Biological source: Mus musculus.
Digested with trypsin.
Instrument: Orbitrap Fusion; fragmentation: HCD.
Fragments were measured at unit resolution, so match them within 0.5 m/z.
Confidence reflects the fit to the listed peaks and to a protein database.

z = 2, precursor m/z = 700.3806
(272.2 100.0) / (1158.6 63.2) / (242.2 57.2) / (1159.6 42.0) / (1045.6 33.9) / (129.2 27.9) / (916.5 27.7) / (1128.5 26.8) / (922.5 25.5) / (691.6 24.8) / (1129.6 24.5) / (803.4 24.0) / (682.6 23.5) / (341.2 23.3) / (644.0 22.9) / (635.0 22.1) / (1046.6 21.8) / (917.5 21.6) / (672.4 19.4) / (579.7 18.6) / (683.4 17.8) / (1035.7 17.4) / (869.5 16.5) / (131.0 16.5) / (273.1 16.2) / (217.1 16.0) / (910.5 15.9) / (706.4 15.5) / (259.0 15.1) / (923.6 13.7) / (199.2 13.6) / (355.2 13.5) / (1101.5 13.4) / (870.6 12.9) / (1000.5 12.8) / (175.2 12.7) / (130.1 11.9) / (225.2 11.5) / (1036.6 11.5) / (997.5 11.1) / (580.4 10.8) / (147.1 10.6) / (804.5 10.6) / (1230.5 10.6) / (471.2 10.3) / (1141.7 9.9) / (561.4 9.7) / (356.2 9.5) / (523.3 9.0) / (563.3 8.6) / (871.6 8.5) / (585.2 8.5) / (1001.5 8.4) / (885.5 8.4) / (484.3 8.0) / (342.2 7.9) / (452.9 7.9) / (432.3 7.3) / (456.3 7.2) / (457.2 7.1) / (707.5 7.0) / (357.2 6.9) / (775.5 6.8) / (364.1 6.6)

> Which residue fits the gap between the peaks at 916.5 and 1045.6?
With a residue mass of 129.0, glutamate (E) matches the gap of 129.1.

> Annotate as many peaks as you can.
y1 +K (147.1); y3 +RE (432.3); y4 +E (561.4); y6 +NQ (803.4); y7 +L (916.5); y8 +E (1045.6); y8(2+) (523.3); y9 +L (1158.6); y9(2+) (579.7); y10(2+) +Q (644.0); b2 +LQ (242.2); b3 +L (355.2); b4 +E (484.3); y1-18 (129.2); y5-17 (672.4); b2-17 (225.2); b5-17 (580.4); a4 (456.3); parent-18(2+) (691.6); y6 iso1 (804.5); y8 iso1 (1046.6); y9 iso1 (1159.6)

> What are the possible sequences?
{"LQLELNQEREK": 0.99}

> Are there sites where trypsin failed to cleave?
1 in total, after R9.